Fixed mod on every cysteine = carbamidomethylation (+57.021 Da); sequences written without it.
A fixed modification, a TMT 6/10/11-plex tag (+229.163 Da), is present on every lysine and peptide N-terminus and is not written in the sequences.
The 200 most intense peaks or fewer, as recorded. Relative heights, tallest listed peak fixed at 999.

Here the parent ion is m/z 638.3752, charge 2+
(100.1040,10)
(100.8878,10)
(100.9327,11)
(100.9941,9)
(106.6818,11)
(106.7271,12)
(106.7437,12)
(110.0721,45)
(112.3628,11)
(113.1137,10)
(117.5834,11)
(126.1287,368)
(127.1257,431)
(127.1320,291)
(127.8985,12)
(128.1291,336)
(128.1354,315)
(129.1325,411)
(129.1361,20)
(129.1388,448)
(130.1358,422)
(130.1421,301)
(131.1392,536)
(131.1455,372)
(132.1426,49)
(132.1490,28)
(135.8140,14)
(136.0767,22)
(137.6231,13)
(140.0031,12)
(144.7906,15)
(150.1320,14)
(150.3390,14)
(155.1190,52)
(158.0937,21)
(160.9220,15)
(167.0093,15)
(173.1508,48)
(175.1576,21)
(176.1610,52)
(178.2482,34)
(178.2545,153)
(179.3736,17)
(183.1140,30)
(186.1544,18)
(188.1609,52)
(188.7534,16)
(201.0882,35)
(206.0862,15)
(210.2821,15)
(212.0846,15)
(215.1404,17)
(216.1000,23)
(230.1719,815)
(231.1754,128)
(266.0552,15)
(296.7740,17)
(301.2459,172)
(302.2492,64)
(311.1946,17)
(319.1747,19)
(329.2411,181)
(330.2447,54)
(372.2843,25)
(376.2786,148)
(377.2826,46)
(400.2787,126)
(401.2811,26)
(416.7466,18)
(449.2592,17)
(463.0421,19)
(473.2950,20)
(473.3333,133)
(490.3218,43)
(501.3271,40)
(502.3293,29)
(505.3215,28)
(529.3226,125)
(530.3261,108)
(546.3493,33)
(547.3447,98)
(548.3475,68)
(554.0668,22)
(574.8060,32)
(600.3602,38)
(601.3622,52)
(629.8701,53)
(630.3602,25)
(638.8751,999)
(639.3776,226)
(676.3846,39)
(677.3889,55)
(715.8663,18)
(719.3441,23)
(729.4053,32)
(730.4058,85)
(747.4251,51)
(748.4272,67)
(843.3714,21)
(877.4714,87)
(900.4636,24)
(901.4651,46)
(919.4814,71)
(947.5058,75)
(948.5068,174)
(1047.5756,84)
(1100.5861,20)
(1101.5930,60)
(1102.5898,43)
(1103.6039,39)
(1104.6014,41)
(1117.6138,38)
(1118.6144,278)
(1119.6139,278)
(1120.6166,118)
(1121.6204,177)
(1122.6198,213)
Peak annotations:
- 376.2786: y1
- 490.3218: y2
- 547.3447: y3
- 676.3846: y4
- 747.4251: y5
- 947.5058: y7
- 329.2411: b1
- 400.2787: b2
- 529.3226: b3
- 600.3602: b4
- 729.4053: b5
- 900.4636: b7
- 473.2950: y2-NH3
- 730.4058: y5-NH3
- 301.2459: a1
- 372.2843: a2
- 501.3271: a3
- 230.1719: whole tag
- 126.1287: reporter ion
- 127.1257: reporter ion
- 127.1320: reporter ion
- 128.1291: reporter ion
- 128.1354: reporter ion
- 129.1325: reporter ion
- 129.1361: reporter ion
- 129.1388: reporter ion
- 130.1358: reporter ion
- 130.1421: reporter ion
- 131.1392: reporter ion
- 131.1455: reporter ion
- 132.1426: reporter ion 13C
- 132.1490: reporter ion 13C
- 231.1754: whole tag 13C
- 302.2492: a1 13C
- 330.2447: b1 13C
- 377.2826: y1 13C
- 401.2811: b2 13C
- 548.3475: y3 13C
Leading candidate: VAEAEGNK
Confidence in the match: 99%
Formula: C49[13C]8H96N12[15N]2O18; Theoretical neutral mass: 1274.7236 Da; Precursor mass error: +9.6 ppm; Explained intensity: 59%; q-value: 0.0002; Protein match: Rubrerythrin (Dhaf_2295, B8FT92); Position in protein: 92-99; Taxon: Desulfitobacterium hafniense; Order not fixed by the main ion series: none

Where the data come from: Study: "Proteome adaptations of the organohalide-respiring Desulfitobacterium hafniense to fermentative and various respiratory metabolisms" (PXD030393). This one is from Desulfitobacterium hafniense DCB-2. The sample: strain: DCB-2; material: cells; extract: OFF-Gel peptide fraction; fraction: 02. Digestion enzyme: trypsin. Measured on Orbitrap Fusion Lumos (HCD).